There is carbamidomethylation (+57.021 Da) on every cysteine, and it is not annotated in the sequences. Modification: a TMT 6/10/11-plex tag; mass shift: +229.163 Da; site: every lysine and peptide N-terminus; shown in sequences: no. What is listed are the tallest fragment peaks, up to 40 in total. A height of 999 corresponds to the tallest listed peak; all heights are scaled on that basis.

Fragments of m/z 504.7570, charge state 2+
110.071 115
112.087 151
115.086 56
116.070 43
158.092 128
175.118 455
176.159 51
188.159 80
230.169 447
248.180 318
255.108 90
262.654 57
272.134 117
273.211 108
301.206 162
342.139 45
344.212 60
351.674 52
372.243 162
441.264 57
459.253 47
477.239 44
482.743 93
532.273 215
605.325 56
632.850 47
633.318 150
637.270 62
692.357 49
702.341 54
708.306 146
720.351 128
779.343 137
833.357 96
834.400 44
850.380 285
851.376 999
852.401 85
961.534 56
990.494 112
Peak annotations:
  175.12 y1
  230.17 tag ion
  532.27 b3
  372.24 b2
  301.21 b1
  112.09 immonium R-NH3
  633.32 b4
  708.31 y6
  158.09 y1-NH3
  720.35 b5
  272.13 y2-NH3
  273.21 a1
  637.27 y5
  605.33 a4
  702.34 b5-H2O
  692.36 a5
  834.40 b6
  477.24 y4
Proposed sequence: AACTSNR
Conf.: 0.99
Modifications: only the fixed ones
Theoretical neutral mass: 1007.5021 Da
Cleavages seen: 6 of 6

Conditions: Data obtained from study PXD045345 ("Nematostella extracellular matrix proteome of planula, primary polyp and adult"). Source species: Nematostella vectensis. Sample details: material: decellularized mesoglea (extracellular matrix). The protease used was trypsin. Mass spectrometer: Q Exactive.